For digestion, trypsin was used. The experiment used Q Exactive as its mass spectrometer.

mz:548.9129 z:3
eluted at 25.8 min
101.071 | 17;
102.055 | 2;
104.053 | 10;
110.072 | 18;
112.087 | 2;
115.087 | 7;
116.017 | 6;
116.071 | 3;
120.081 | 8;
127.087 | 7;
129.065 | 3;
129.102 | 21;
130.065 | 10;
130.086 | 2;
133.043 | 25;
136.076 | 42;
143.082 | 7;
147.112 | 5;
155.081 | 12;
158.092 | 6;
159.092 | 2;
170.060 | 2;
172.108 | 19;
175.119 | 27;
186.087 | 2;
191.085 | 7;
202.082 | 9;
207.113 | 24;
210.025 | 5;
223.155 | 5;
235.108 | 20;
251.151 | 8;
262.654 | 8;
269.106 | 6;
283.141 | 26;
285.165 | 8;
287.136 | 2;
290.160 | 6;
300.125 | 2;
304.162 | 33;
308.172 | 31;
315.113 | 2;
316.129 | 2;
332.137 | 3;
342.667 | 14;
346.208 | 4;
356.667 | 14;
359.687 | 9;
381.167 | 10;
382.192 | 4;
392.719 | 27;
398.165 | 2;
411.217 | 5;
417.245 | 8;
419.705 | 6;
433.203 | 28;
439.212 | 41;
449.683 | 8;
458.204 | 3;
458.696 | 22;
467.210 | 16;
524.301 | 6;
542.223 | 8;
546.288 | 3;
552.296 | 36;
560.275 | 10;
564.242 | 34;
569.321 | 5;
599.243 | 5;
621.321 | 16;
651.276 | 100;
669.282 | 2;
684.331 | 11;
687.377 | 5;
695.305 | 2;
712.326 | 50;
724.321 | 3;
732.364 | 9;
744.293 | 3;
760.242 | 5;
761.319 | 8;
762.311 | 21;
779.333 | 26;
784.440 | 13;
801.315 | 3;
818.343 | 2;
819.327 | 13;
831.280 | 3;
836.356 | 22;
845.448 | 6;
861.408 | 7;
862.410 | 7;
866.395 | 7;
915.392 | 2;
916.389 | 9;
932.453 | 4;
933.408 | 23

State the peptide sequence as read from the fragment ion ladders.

With m/z 548.9129 and charge 3+, the precursor has a neutral mass of 1643.717 Da.

y ions read from the C-terminal end; the starting point is water plus a proton (19.018):
y1 175.119: +156.101 = R
y2 304.162: +129.043 = E
y3 433.203: +129.041 = E
y4 564.242: +131.039 = M
y5 651.276: +87.034 = S
y6 779.333: +128.057 = Q
y7 836.356: +57.023 = G
y8 933.408: +97.052 = P
Subtract the last y ion from the whole peptide (MH+): 711.32 = an unresolved gap

b-ion ladder, read starting at the N-terminus, from a single proton (1.007):
b 308.172: +307.165 = an unresolved gap
b 439.212: +131.040 = M
b 552.296: +113.084 = L/I
b 712.326: +160.030 = C(+57.02)
b 866.395: +154.069 = a mass that would fit G + P

Putting the steps together: {307.165}MLC(cam)PGQSMEER. This is not a full sequence. Any L could be I.

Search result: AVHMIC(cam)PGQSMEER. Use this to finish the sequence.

Gap 307.165 -> AVH (307.164)
Its calculated mass is 1643.722 Da, and the precursor gives 1643.717.

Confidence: high, 99%
What each peak is:
imm Q: 101.071
imm E: 102.055
imm M: 104.053
imm H: 110.072
imm R-NH3: 112.087
int(PG-CO): 127.087
imm C(cam): 133.043
int(PG): 155.081
y1-NH3: 158.092
y1: 175.119
int(GQ): 186.087
int(HM): 269.106
int(PGQ): 283.141
y2-NH3: 287.136
b3-H2O: 290.160
y2: 304.162
b3: 308.172
int(C(cam)PG): 315.113
b6++: 356.667
y6-H2O++: 381.167
int(HMI): 382.192
a4: 411.217
y3: 433.203
b4: 439.212
y8-H2O++: 458.204
y8-NH3++: 458.696
y8++: 467.210
a5: 524.301
int(HMIC(cam)): 542.223
b5: 552.296
y4: 564.242
y5: 651.276
y11++: 669.282
a6: 684.331
b6: 712.326
y6-H2O: 761.319
y6-NH3: 762.311
y6: 779.333
y7-H2O: 818.343
y7-NH3: 819.327
y7: 836.356
b8: 866.395
y8-H2O: 915.392
y8-NH3: 916.389
y8: 933.408